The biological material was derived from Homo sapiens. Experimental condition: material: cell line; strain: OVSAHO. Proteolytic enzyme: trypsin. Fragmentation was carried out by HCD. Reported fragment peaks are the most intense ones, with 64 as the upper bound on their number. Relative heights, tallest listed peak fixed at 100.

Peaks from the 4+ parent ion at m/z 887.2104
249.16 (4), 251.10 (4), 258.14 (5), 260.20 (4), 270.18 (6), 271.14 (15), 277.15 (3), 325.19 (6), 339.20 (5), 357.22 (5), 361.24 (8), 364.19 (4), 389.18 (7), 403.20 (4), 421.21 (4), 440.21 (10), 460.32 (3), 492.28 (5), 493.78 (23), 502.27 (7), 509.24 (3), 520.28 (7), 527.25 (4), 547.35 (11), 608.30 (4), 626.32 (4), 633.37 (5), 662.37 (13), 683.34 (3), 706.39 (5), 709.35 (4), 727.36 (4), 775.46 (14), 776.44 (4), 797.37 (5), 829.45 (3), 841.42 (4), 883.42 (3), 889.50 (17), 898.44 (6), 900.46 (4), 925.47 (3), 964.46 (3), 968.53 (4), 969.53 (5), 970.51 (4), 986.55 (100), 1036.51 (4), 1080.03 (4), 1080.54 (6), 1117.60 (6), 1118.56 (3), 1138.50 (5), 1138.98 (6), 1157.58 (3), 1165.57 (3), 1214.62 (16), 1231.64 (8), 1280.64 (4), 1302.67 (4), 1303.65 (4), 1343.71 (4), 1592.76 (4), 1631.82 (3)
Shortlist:
  VGLSYIYNTVQQHKPEQGSLANMPNLDSVTLK picked at isotope +1 (prob. 90%)
Modifications: none | Chemical formula: C156H250N42O50S | Calculated mass: 3543.8032 Da | Matched intensity: 71% | Protein match: Conserved oligomeric Golgi complex subunit 6 (COG6, Q9Y2V7) | Protein positions: 548-579 | Observed mass: 3544.812 Da (M+1 peak) | Residues whose order the peaks leave open: V1-L3, Y7-L20, L31-K32
Assignments: y2 +LK (260.20) | y3 +T (361.24) | y4 +V (460.32) | y5 +S (547.35) | y6 +D (662.37) | y7 +L (775.46) | y8 +N (889.50) | y9 +P (986.55) | y9++ (493.78) | y10 +M (1117.60) | y11 +N (1231.64) | y12 +A (1302.67) | b3 +VGL (270.18) | b4 +S (357.22) | b5 +Y (520.28) | b6 +I (633.37) | b21++ (1157.58) | b22++ +N (1214.62) | y9-H2O (968.53) | y9-NH3 (969.53) | y17-NH3++ (900.46) | b4-H2O (339.20) | b5-H2O (502.27) | a5 (492.28) | int. YI-CO (249.16) | int. SY (251.10) | int. GLS (258.14) | int. YI (277.15) | int. PNL (325.19) | int. LSY (364.19) | int. GLSY (421.21) | int. PNLD (440.21) | int. SYIY (527.25) | int. PNLDSV (626.32)